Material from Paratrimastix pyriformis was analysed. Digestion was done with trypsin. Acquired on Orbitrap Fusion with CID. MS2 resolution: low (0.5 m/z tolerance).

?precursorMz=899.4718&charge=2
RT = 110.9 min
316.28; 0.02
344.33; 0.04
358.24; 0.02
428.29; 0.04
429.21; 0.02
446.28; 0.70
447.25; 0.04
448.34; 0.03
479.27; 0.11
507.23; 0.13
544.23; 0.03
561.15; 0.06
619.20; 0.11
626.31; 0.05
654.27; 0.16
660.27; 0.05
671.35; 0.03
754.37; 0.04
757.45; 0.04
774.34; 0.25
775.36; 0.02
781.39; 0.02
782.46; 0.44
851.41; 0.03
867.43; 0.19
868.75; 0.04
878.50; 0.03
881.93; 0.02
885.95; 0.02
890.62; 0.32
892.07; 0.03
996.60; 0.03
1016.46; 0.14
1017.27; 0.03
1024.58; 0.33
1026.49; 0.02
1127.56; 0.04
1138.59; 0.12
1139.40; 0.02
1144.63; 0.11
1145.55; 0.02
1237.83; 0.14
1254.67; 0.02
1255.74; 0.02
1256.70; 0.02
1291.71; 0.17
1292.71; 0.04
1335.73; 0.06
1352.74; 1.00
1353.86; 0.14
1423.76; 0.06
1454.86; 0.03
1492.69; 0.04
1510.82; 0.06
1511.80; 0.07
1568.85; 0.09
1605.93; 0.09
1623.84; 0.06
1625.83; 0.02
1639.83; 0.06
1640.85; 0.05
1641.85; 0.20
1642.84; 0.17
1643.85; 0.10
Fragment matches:
  446.28 y4
  660.27 y6 +VD
  774.34 y7 +N
  1016.46 y9 +LE
  1144.63 y10 +Q
  1291.71 y11 +F
  1454.86 y12 +Y
  1511.80 y13 +G
  344.33 b2 +(+229.16)-GG
  507.23 b3 +Y
  654.27 b4 +F
  782.46 b5 +Q
  1024.58 b7 +LE
  1138.59 b8 +N
  1237.83 b9 +V
  1352.74 b10 +D
  1423.76 b11 +A
  1510.82 b12 +S
  1623.84 b13 +I
  358.24 y3-NH3
  428.29 y4-H2O
  544.23 y5-NH3
  757.45 y7-NH3
  1127.56 y10-NH3
  878.50 b6-NH3
  1335.73 b10-NH3
  1492.69 b12-H2O
  1605.93 b13-H2O
  316.28 a2
  479.27 a3
  626.31 a4
  754.37 a5
  867.43 a6
  996.60 a7
  890.62 precursor-H2O 2+
  447.25 y4 isotope
  775.36 y7 isotope
  1017.27 y9 isotope
  1139.40 b8 isotope
  1145.55 y10 isotope
  1292.71 y11 isotope
  1353.86 b10 isotope
Best hit: (+229.16)-GGYFQLENVDASIR
Reliability: 99%
PTMs: a TMT 6/10/11-plex tag on the N-terminus; Theoretical neutral mass: 1796.9260 Da; Mass error: +1.7 ppm; Intensity explained: 82%; Backbone bonds with an ion: 12 of 13; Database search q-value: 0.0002; Protein: Alanine transaminase (PAPYR_3344, A0ABQ8UMD4); Neutral mass: 1796.929 Da